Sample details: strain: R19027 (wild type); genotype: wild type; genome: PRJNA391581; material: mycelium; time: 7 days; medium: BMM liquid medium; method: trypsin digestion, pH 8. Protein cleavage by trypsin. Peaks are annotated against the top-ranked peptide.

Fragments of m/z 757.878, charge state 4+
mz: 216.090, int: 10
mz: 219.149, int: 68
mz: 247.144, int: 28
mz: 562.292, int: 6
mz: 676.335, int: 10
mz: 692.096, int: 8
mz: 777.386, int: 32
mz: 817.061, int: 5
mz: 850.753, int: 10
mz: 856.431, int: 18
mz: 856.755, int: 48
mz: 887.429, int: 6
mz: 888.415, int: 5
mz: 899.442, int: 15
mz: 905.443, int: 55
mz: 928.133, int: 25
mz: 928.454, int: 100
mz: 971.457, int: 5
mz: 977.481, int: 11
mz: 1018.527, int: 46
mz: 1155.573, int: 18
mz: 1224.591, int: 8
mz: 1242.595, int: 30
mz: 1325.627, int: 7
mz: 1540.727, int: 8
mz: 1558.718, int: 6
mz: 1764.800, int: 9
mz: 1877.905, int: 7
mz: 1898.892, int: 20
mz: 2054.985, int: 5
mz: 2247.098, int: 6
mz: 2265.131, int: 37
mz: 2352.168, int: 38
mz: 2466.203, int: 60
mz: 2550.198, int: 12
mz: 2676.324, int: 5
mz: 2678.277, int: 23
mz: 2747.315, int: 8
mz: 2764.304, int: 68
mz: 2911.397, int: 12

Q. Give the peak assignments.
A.
  219.149 a2
  247.144 b2
  562.292 y6
  676.335 y7
  777.386 y8
  856.431 y25^3
  887.429 y9-H2O
  888.415 y9-NH3
  905.443 y9
  928.454 b27^3
  1018.527 y10
  1155.573 y11
  1224.591 y12-H2O
  1540.727 y15-H2O
  1558.718 y15
  1898.892 y19
  2054.985 y20
  2247.098 y22-H2O
  2265.131 y22
  2352.168 y23
  2466.203 y24
  2550.198 y25-NH3
  2678.277 y26-NH3
  2764.304 y27-H2O
  2911.397 y28-H2O

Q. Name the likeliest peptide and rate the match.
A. VFSQTNSPLRPGSVSNDSHLQTNSASAAR 99%

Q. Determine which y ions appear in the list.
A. y6, y7, y8, y9, y10, y11, y15, y19, y20, y22, y23, y24 and y25.

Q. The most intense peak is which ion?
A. The signal at m/z 928.454 is annotated b27^3: the first 27 residues (VFSQTNSPLRPGSVSNDSHLQTNSASA), charge 3+.

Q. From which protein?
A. Vps41 beta-propeller domain-containing protein (SMACR_07507, A0A8S8ZB61), residues 181 to 209.